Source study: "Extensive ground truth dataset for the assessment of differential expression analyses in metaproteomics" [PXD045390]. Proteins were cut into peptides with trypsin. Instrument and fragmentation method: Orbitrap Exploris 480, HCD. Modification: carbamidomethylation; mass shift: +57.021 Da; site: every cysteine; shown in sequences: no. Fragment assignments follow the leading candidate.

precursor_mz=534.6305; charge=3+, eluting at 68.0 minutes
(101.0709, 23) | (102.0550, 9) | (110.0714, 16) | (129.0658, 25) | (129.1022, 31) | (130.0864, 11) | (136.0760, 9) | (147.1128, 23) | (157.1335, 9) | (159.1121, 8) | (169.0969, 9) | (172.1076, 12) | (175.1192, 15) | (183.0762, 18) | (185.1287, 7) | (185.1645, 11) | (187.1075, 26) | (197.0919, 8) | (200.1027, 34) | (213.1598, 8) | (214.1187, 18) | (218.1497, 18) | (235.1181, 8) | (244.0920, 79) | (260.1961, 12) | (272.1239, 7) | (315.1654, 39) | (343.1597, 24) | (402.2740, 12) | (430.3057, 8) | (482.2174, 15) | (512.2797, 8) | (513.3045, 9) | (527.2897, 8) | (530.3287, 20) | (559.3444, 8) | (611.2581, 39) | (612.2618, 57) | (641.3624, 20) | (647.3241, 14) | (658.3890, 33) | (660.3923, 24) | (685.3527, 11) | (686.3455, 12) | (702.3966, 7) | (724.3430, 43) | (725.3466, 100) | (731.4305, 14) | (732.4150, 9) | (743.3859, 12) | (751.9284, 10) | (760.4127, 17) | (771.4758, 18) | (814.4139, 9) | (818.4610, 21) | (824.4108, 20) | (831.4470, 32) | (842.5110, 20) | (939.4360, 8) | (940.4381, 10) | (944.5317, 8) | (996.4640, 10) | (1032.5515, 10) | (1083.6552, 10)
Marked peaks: 147.1128 -> y1 +K; 260.1961 -> y2 +L; 430.3057 -> y4 +GI; 559.3444 -> y5 +E; 660.3923 -> y6 +T; 731.4305 -> y7 +A; 818.4610 -> y8 +S; 1032.5515 -> y10 +DV; 200.1027 -> b2 +AQ; 685.3527 -> b6; 129.1022 -> y1-H2O; 130.0864 -> y1-NH3; 183.0762 -> b2-NH3; 172.1076 -> a2; 101.0709 -> imm. Q; 102.0550 -> imm. E
Likeliest peptide: AQLEKDVSATEGILK (prob. 99%)
Molecular formula: C69H120N18O25; Precursor mass error: +1.5 ppm; Bonds covered: 10 of 14; Residues whose order the peaks leave open: A1-Q2, L3-K5, G12-I13
Probably mixed in: AGDVIECFR, charge 2, m/z 533.75; its peaks: 129.0658 -> b2; 175.1192 -> y1; 244.0920 -> b3; 343.1597 -> b4; 482.2174 -> y3; 611.2581 -> y4; 724.3430 -> y5